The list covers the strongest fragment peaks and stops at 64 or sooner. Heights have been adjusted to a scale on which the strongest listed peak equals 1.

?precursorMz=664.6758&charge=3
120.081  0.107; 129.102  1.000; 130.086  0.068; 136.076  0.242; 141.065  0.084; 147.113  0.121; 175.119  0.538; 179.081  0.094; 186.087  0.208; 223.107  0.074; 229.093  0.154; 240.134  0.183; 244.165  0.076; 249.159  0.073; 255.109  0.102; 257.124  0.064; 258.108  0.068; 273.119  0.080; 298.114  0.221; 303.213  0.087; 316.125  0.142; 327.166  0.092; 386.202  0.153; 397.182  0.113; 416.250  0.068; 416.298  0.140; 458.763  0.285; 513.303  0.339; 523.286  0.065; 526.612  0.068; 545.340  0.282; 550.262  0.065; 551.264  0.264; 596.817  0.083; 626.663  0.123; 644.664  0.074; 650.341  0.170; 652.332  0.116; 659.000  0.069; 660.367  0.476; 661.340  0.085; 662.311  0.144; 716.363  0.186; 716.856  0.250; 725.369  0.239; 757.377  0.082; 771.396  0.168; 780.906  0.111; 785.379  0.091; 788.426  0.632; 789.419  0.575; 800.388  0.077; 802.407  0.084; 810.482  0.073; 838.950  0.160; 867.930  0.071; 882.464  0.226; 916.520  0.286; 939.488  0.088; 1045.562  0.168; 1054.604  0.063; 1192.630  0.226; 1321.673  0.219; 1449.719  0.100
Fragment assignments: y_1 +R = 175.119; y_2 +K = 303.213; y_3 +L = 416.298; y_4 +E = 545.340; y_5 +D = 660.367; y_6 +Q = 788.426; y_7 +K = 916.520; y_7^2 = 458.763; y_8 +E = 1045.562; y_8^2 = 523.286; y_9 +F = 1192.630; y_9^2 = 596.817; y_10 +E = 1321.673; y_10^2 = 661.340; y_11 +Q = 1449.719; y_11^2 = 725.369; y_12^2 +K = 789.419; y_13^2 +V = 838.950; y_14^2 +S = 882.464; y_15^2 +N = 939.488; y_15^3 = 626.663; b_2 +(+43.01)-AN = 229.093; b_3 +S = 316.125; b_7 = 800.388; y_6-NH3 = 771.396; y_6-NH3^2 = 386.202; y_10-H2O^2 = 652.332; y_11-H2O^2 = 716.363; y_11-NH3^2 = 716.856; y_12-NH3^2 = 780.906; b_3-H2O = 298.114; b_4-H2O = 397.182; precursor-NH3^3 = 659.000; int QE = 258.108; immonium F = 120.081
Putative peptide: (+43.01)-ANSVKQEFEKQDELKR
Assignment confidence: firm
Could also be: none in contention
Modified residues: carbamylation on the N-terminus; Formula: C84H138N26O30; Calculated mass: 1991.0072 Da; Mass error: -0.8 ppm; Intensity explained: 62%; Bond coverage: 15 of 15; Source protein: Cullin-associated NEDD8-dissociated protein 1 (CAND1, Q86VP6); Protein positions: 1159-1174; Neutral mass: 1991.006 Da

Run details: The sample material stems from Homo sapiens. Conditions of this sample: clinical group: histologically normal; time: adult; material: natural killer cells; extract: basic reversed-phase peptide fractionation; method: basic reversed-phase fractionation, LTQ Orbitrap Elite; fraction: 16. The protein sample was treated with trypsin for digestion. Precursor fragmentation: HCD.